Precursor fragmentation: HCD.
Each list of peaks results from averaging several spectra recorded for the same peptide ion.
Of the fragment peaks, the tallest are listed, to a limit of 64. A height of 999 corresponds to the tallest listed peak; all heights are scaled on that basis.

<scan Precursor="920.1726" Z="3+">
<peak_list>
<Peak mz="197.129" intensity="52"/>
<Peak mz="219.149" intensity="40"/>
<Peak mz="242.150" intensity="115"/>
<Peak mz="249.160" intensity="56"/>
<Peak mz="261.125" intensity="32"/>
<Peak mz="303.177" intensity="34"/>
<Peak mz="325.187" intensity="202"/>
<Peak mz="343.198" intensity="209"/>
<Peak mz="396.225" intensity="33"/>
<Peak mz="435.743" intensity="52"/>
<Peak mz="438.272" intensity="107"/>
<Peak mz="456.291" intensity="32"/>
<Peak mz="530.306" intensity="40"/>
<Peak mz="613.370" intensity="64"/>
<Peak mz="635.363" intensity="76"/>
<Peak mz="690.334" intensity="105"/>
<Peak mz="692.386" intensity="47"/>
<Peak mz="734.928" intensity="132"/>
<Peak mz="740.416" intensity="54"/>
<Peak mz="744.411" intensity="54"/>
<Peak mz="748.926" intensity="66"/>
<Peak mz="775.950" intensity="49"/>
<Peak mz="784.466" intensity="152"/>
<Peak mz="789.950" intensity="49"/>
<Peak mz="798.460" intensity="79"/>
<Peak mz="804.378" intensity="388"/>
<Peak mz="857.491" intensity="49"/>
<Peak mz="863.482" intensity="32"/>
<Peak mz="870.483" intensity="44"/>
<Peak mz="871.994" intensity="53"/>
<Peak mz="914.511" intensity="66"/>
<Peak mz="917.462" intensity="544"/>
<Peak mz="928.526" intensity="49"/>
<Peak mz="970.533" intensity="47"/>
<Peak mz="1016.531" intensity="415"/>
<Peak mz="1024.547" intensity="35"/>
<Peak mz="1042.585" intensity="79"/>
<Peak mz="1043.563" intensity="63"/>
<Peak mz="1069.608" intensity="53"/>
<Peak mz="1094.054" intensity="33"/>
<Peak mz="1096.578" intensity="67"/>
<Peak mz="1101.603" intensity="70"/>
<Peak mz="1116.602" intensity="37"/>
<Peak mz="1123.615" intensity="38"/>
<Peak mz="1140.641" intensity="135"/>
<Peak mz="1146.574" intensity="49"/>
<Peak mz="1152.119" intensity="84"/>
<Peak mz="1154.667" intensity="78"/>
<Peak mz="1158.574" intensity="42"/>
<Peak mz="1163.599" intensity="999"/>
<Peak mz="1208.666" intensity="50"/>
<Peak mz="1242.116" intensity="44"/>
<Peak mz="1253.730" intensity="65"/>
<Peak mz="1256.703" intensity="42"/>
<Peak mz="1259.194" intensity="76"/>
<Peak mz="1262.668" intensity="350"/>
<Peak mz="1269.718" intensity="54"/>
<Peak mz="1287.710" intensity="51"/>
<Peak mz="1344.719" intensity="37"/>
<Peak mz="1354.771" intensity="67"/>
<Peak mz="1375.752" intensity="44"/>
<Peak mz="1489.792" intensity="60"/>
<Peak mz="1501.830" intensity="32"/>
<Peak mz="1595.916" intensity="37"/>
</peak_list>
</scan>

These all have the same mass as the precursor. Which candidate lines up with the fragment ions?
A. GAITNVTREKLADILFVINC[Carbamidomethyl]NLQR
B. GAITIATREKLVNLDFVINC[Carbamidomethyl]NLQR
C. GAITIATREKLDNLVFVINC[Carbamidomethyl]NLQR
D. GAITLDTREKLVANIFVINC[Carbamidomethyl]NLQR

The answer is C. Count of matched b and y ions: 14 for A, 20 for B, 24 for C and 16 for D.

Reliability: 99%
Peak labels: b3 (242.150); y2 (303.177); b4-H2O (325.187); b4 (343.198); b5-H2O (438.272); y4 (530.306); b12^2 (635.363); y5 (690.334); b13^2 (692.386); b14-NH3^2 (740.416); b14^2 (748.926); b8 (784.466); b15-NH3^2 (789.950); b15^2 (798.460); y6 (804.378); b16-NH3^2 (863.482); b16^2 (871.994); y7 (917.462); y8 (1016.531); y18^2 (1116.602); y9-NH3 (1146.574); y19^2 (1152.119); y9 (1163.599); y20^2 (1208.666); y21^2 (1259.194); y10 (1262.668); b12 (1269.718); y11 (1375.752); y12 (1489.792); b15 (1595.916)